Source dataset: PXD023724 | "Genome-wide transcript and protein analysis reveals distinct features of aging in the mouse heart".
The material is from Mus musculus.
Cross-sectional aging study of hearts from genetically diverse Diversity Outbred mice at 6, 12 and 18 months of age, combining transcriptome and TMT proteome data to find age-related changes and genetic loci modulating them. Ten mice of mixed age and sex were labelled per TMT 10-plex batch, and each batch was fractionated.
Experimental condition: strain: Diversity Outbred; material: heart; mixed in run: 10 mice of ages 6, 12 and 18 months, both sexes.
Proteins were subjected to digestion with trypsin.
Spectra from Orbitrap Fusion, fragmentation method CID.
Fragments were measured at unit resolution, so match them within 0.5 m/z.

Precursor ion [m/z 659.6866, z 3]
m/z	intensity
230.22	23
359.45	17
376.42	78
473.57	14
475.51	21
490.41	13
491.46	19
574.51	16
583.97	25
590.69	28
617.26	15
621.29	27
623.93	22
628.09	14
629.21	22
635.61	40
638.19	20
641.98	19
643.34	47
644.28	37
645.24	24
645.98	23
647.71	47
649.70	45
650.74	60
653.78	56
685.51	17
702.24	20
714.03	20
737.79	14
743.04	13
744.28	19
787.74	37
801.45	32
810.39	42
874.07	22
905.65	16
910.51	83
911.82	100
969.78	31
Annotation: no ion series assigned
Proposed sequence: unidentified
Neutral mass: 1976.038 Da